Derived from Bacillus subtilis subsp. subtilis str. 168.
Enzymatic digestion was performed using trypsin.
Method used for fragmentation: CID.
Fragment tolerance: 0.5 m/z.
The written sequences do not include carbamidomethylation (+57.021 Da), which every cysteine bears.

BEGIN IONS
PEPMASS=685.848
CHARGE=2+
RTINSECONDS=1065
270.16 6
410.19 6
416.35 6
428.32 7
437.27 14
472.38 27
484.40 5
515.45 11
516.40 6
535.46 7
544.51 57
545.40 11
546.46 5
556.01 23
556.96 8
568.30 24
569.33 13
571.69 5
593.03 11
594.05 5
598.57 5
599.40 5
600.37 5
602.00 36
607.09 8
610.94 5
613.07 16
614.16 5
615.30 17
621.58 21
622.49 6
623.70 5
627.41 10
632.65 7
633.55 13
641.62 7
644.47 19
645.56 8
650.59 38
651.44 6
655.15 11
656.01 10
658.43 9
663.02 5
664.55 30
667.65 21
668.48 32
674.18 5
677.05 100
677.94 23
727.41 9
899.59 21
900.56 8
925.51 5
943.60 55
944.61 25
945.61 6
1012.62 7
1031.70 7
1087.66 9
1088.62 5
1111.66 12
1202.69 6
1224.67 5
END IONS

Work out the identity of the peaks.
b5-H2O 410.19, y3 416.35, b5 428.32, y8 2+ 472.38, y10 2+ 544.51, y11-H2O 2+ 593.03, y11 2+ 602.00, b12 2+ 613.07, y5-NH3 627.41, y5 644.47, y5 isotope 645.56, y12 2+ 650.59, prec-H2O 2+ 677.05, b8 727.41, y8-H2O 925.51, y8 943.60, y8 isotope 944.61, y9-H2O 1012.62, y10 1087.66, y10 isotope 1088.62, b11 1111.66, y11 1202.69, b12 1224.67

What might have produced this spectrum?
APDGSPSDVERIK
Posterior probability: 0.99

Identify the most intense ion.
The peak at m/z 677.05 is assigned to prec-H2O 2+, which represents the whole peptide after loss of water.

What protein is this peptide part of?
Sulfite reductase [NADPH] hemoprotein beta-component (cysI, O32213), residues 8 to 20.

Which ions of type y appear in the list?
y3, y5, y8, y10, y11 and y12.